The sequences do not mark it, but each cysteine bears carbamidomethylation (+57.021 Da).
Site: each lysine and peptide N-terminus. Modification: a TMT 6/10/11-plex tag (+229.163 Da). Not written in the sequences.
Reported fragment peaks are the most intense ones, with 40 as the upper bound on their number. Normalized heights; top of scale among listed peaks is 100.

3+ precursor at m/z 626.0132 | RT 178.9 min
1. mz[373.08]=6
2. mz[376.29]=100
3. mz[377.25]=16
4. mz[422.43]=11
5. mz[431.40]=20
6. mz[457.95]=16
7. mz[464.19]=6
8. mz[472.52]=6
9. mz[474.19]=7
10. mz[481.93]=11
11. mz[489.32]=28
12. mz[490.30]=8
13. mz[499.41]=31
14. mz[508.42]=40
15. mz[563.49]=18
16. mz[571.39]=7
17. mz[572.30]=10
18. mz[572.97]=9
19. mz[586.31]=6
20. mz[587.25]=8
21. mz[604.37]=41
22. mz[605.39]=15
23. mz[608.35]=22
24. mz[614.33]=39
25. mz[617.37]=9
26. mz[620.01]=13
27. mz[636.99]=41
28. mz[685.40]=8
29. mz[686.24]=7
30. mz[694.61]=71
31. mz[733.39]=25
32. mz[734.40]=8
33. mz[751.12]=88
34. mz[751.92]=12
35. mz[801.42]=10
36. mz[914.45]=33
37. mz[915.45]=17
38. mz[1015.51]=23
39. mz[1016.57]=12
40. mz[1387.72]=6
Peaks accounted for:
* 376.29 = y1
* 751.12 = b11++
* 694.61 = b10++
* 604.37 = y3
* 636.99 = b9++
* 508.42 = b7++
* 914.45 = b6
* 499.41 = b7-H2O++
* 489.32 = y2
* 733.39 = y4
* 1015.51 = b7
* 431.40 = y5++
* 563.49 = b8-H2O++
* 915.45 = b6 M+1
* 377.25 = y1 M+1
* 457.95 = b6++
* 605.39 = y3 M+1
* 620.01 = precursor-H2O+++
* 1016.57 = b7 M+1
* 481.93 = y6++
* 801.42 = b5
* 572.30 = b8++
* 734.40 = y4 M+1
* 490.30 = y2 M+1
* 685.40 = b10-H2O++
* 571.39 = b3
* 1387.72 = b10
* 586.31 = y3-H2O
Interpretation: EVLDDLTQEDLK
Estimated probability: 0.99
Elemental formula: C76[13C]8H140N16[15N]2O29
Monoisotopic mass: 1875.0243 Da
Error: -3.5 ppm
Bond coverage: 8 of 11
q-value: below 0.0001
Observed mass: 1875.018 Da
Order not shown by the fragments: E1-L3

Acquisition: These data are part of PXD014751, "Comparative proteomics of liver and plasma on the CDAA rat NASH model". Sample organism: Rattus norvegicus. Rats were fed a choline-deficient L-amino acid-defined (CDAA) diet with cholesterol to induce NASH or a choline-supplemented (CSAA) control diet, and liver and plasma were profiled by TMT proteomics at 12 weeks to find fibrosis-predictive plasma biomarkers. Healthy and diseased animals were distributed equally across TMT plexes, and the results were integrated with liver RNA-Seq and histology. Sample conditions: strain: Han Wistar (RjHan:WI); time: 12 weeks on diet; diet: CDAA and CSAA animals mixed in one TMT plex. Digest: trypsin. Instrument and fragmentation method: Orbitrap Fusion Lumos, CID. Expect fragment mass errors of up to 0.5 m/z.